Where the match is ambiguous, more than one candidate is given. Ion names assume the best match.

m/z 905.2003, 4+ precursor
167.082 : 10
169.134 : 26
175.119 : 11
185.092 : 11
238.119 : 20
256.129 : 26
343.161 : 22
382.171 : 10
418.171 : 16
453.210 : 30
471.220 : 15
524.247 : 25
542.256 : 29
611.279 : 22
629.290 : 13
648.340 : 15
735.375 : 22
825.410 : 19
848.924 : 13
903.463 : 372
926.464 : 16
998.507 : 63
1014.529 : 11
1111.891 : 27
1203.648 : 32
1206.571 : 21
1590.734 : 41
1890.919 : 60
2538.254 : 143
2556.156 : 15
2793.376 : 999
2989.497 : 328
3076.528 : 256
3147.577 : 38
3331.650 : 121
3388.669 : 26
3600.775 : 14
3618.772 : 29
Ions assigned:
mz,ion
175.119,y1
648.340,y6
735.375,y7
903.463,y9
1206.571,y12
1590.734,y16
2538.254,y26
2793.376,y29
2989.497,y31
3076.528,y32
3147.577,y33
3331.650,y35
3388.669,y36
471.220,b6
542.256,b7
629.290,b8
825.410,b10
1014.529,b23^2
453.210,b6-H2O
524.247,b7-H2O
611.279,b8-H2O
167.082,int. PS-H2O
185.092,int. PS
238.119,int. PSA-H2O
256.129,int. PSA
343.161,int. PSAS
Best candidate: ASAGPSASPVPSAPSSPRPAAALPASESTDPASGSSNKR
Estimated probability: 0.90
Could also be: none
Mods: none | Chemical formula: C150H245N47O57 | Calculated mass: 3616.7717 Da | Matched intensity: 89% | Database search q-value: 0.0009 | Measured neutral mass: 3616.772 Da

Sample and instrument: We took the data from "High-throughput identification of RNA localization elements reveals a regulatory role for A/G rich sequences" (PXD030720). Sample: Mus musculus. Sample conditions: material: RNA pull-down eluate from differentiated neuronal cell lysate; extract: desthiobiotinylated RNA affinity purification. The protease used was trypsin. Instrument of acquisition: Q Exactive HF. Where isotope peaks gave a fragment's charge, it was converted to its singly charged m/z.